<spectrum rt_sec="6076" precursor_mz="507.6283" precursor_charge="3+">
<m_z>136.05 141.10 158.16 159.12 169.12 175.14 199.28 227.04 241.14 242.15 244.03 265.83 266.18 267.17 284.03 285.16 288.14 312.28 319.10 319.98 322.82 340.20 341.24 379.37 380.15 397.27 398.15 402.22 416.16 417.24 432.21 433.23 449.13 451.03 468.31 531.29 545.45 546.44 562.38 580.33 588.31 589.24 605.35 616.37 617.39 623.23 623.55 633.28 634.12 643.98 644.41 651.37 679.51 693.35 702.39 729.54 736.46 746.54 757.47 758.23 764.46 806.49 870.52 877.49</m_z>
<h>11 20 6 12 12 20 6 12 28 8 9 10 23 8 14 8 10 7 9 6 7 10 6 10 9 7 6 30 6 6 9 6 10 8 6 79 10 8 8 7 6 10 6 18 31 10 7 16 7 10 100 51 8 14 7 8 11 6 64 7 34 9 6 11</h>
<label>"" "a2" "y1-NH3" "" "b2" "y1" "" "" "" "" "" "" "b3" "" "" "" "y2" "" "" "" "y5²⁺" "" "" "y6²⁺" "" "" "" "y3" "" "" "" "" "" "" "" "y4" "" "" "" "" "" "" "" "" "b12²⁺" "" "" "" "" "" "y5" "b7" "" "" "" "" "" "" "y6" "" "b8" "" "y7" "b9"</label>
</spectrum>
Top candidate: APPQGSIILLENLR (confidence 99%)
Calculated monoisotopic mass: 1519.8722 Da
Precursor mass error: -6.0 ppm
Matched intensity: 54%
Bonds covered: 9 of 13
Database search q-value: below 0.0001
Organism: Prymnesium parvum
Precursor neutral mass: 1519.863 Da

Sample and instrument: Derived from Prymnesium parvum. Conditions of this sample: strain: 12B1; material: lyophilized cell pellet; extract: tryptic peptides (urea/SDS lysate). The peptides result from digestion with trypsin. The peptide ions were fragmented by HCD; the mass spectrometer was Orbitrap Fusion. MS2 resolution: low (0.5 m/z tolerance).